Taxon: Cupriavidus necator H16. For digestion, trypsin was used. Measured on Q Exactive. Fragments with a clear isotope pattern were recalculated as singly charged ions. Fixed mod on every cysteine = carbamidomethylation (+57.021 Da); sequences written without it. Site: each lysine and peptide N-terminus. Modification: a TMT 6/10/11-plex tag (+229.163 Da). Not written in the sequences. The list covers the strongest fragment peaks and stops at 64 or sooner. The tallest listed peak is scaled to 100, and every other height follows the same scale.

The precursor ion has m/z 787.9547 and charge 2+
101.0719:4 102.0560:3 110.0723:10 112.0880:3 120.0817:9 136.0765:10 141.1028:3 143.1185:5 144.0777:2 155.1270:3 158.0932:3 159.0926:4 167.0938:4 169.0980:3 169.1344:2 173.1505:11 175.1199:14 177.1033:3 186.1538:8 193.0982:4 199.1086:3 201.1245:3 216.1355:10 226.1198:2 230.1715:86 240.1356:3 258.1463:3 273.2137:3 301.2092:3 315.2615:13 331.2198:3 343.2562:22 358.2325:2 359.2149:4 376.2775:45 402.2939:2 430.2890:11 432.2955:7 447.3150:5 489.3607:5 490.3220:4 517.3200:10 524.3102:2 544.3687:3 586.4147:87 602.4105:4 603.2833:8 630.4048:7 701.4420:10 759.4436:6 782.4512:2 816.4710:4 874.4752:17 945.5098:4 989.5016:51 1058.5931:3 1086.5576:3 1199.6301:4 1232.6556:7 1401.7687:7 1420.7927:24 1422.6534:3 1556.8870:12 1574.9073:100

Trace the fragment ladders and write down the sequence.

The 2+ precursor ion, m/z 787.9547, has neutral mass 1573.895 Da.

y series, read from the C-terminus, starting from water plus a proton (19.018):
y1 376.2775: +357.2597 = K(+229.16)
y2 489.3607: +113.0832 = L/I
y3 586.4147: +97.0540 = P
y4 701.4420: +115.0273 = D
y5 816.4710: +115.0290 = D
y6 945.5098: +129.0388 = E
y7 1058.5931: +113.0833 = L/I
y9 1232.6556: +174.0625 = a mass that would fit S + S
What remains between the final y ion and the whole peptide (MH+)? 342.25 = L/I with the terminal +229.16

b ladder (N-terminus first), start = proton (1.007):
b1 343.2562: +342.2489 = L/I with the terminal +229.16
b2 430.2890: +87.0328 = S
b3 517.3200: +87.0310 = S
b4 630.4048: +113.0848 = L/I
b5 759.4436: +129.0388 = E
b6 874.4752: +115.0316 = D
b7 989.5016: +115.0264 = D
b8 1086.5576: +97.0560 = P
b9 1199.6301: +113.0725 = L/I
MH+ less water exceeds the last b ion by 357.26, corresponding to K(+229.16)

The peptide matched here is LSSLEDDPLK; its mass is calculated as 1573.897 Da. Note that the steps do not separate L from I.

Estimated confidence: almost certain, 99%
Fragment annotation: 102.0560 Imm-E, 201.1245 int(SL), 230.1715 tag ion, 315.2615 a1, 343.2562 b1, 376.2775 y1, 402.2939 a2, 430.2890 b2, 489.3607 y2, 517.3200 b3, 586.4147 y3, 602.4105 a4, 630.4048 b4, 701.4420 y4, 759.4436 b5, 816.4710 y5, 874.4752 b6, 945.5098 y6, 989.5016 b7, 1058.5931 y7, 1086.5576 b8, 1199.6301 b9, 1232.6556 y9, 1574.9073 p